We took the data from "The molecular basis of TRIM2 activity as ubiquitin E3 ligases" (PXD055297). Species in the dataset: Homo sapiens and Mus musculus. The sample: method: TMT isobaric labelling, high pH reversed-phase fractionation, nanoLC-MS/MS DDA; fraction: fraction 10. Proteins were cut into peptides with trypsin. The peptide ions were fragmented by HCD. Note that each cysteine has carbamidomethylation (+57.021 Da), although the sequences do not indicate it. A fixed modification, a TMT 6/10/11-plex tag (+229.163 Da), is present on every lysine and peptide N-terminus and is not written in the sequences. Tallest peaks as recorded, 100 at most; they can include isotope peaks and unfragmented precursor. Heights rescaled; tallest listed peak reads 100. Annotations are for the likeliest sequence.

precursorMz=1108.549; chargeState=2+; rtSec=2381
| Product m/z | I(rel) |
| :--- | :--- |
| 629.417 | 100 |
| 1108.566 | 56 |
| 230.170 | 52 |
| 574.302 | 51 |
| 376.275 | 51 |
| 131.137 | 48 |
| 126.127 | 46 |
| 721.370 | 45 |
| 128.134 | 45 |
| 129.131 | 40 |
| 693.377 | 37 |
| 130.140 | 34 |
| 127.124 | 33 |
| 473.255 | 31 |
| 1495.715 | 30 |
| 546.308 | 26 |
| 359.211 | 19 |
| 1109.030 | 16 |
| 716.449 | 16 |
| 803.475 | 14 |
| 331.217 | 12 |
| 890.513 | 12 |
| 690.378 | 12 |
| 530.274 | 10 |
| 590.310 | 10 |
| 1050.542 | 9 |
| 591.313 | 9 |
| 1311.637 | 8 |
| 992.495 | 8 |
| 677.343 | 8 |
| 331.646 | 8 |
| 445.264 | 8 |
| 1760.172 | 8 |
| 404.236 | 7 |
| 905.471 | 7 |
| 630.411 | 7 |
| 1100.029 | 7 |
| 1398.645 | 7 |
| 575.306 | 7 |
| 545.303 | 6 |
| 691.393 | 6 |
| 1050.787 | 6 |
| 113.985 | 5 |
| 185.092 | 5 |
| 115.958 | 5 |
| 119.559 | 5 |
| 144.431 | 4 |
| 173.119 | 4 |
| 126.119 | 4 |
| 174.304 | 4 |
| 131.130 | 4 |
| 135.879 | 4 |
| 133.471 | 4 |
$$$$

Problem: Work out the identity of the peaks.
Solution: 126.119 reporter, 126.127 reporter, 127.124 reporter, 128.134 reporter, 129.131 reporter, 130.140 reporter, 131.137 reporter, 185.092 int(PS), 230.170 whole tag, 331.217 a1, 359.211 b1, 376.275 y1, 445.264 a2, 473.255 b2, 546.308 a3, 574.302 b3, 575.306 b3 13C, 629.417 y4, 693.377 a4, 716.449 y5, 721.370 b4, 803.475 y6, 890.513 y7, 992.495 b7, 1050.542 y8, 1100.029 prec-NH3^2, 1311.637 y11, 1495.715 y13

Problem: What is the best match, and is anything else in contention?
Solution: ENTFPSSSSCSSSPGVK, very strong